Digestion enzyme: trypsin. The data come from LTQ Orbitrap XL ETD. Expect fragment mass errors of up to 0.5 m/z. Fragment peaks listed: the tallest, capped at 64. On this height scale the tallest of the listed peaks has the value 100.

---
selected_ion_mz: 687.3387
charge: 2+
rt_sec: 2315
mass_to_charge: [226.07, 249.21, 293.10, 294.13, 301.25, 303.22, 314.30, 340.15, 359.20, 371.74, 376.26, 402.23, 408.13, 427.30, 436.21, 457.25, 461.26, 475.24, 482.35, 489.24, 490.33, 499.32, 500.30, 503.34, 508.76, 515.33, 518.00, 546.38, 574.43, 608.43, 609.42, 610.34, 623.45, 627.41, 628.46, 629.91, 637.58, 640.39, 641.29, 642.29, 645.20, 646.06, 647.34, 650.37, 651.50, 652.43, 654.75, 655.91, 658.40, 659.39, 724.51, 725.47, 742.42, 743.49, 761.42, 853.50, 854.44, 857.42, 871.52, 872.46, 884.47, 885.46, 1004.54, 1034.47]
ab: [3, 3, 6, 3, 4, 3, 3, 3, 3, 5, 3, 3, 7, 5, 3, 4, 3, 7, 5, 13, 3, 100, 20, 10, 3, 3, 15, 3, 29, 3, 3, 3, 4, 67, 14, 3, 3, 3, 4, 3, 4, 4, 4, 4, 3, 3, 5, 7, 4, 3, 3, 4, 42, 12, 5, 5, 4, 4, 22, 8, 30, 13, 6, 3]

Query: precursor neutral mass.
1372.663 Da, i.e. (m/z − 1.00728) × 2.

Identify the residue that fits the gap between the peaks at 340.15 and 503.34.
The peaks are 163.19 apart, matching tyrosine (Y) with residue mass 163.06.

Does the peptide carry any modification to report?
Yes. What should be reported: cyclisation to pyroglutamate on the N-terminus.

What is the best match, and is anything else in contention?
{"(pyro)-QDLYEDKPVQR": "confident, 99%"}

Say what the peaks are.
y2 at 303.22, b3 at 340.15, y6^2+ at 371.74, y3 at 402.23, y7^2+ at 436.21, a4 at 475.24, y4-NH3 at 482.35, y4 at 499.32, y4 isotope at 500.30, b4 at 503.34, y8^2+ at 518.00, y9^2+ at 574.43, y5-NH3 at 610.34, y5 at 627.41, y5 isotope at 628.46, y6-H2O at 724.51, y6-NH3 at 725.47, y6 at 742.42, y6 isotope at 743.49, y7-H2O at 853.50, b7-H2O at 857.42, y7 at 871.52, y7 isotope at 872.46, y8 at 1034.47

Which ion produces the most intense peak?
m/z 499.32: y4, the last 4 residues (PVQR), charge 1+.

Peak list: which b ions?
b3 and b4.

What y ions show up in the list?
y2, y3, y4, y5, y6, y7, y8 and y9.